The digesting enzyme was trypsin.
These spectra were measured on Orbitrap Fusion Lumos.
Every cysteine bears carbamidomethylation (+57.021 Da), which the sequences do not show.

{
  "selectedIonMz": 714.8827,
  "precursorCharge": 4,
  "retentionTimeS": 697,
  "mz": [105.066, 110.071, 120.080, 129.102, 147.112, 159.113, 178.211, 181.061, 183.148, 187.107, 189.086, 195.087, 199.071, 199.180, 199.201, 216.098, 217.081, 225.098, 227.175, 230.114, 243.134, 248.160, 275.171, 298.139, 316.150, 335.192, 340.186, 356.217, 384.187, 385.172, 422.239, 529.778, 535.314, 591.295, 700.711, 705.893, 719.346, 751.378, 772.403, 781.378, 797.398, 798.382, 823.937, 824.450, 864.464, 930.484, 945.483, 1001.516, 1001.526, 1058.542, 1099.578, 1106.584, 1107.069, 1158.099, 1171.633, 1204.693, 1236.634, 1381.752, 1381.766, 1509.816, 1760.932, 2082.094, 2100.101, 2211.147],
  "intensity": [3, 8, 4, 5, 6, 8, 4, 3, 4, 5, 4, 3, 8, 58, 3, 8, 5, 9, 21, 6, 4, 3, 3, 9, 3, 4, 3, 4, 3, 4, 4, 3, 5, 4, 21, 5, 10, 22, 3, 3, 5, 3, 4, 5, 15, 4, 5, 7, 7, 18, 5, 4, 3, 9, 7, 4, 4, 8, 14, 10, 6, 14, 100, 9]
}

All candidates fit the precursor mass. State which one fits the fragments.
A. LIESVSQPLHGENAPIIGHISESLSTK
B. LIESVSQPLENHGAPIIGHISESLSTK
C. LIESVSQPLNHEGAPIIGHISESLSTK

Select B (LIESVSQPLENHGAPIIGHISESLSTK).

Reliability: high, 99%
Ion assignments: y1 = 147.112; y2 = 248.160; y3 = 335.192; y5 = 535.314; y7 = 751.378; y8 = 864.464; y9 = 1001.526; y10 = 1058.542; y10++ = 529.778; y11 = 1171.633; y13 = 1381.766; y15 = 1509.816; y16++ = 823.937; y17 = 1760.932; y18++ = 945.483; y20 = 2100.101; y20+++ = 700.711; y22++ = 1158.099; y22+++ = 772.403; b2 = 227.175; b3 = 356.217; y1-H2O = 129.102; y20-H2O = 2082.094; y21-NH3 = 2211.147; a2 = 199.180; int SV-CO = 159.113; int SV = 187.107; int ST = 189.086; int HG = 195.087; int ES-H2O = 199.071; int SQ = 216.098; int ES = 217.081; int IE = 243.134; int ESV-H2O = 298.139; int ESV = 316.150; int PLE = 340.186; Imm-H = 110.071